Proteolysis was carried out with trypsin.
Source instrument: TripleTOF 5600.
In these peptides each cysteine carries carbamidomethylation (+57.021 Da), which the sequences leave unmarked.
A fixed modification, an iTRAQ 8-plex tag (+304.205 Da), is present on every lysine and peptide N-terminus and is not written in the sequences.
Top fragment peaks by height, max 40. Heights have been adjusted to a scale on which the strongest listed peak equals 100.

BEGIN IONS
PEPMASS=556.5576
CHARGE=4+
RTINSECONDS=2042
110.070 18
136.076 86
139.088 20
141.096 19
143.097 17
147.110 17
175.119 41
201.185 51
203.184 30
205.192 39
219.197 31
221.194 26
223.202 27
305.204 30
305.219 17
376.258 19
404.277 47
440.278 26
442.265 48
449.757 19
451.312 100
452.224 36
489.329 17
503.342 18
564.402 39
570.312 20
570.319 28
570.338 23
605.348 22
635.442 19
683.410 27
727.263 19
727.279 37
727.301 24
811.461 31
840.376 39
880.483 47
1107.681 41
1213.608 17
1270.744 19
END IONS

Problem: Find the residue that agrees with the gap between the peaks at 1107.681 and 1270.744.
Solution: The distance between the peaks is 163.063, which fits the residue mass of tyrosine (Y), 163.063.

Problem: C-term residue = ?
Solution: That is arginine (R).

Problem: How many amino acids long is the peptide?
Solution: The peptide is 13 residues long.

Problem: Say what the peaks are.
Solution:
175.119,y1 +R
452.224,y3 +YN
727.279,y5 +CD
840.376,y6 +L
404.277,b1 +V
503.342,b2 +V
1107.681,b5 +GKD
1270.744,b6 +Y
683.410,b7-H2O^2+
605.348,int. GKD
136.076,imm Y

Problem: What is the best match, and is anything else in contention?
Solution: VVGKDYLLCDYNR
Conf.: 99%

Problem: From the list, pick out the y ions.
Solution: y1, y3, y5 and y6.

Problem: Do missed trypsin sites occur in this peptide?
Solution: 1 found, after K4.

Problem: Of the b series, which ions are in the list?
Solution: b1, b2, b5 and b6.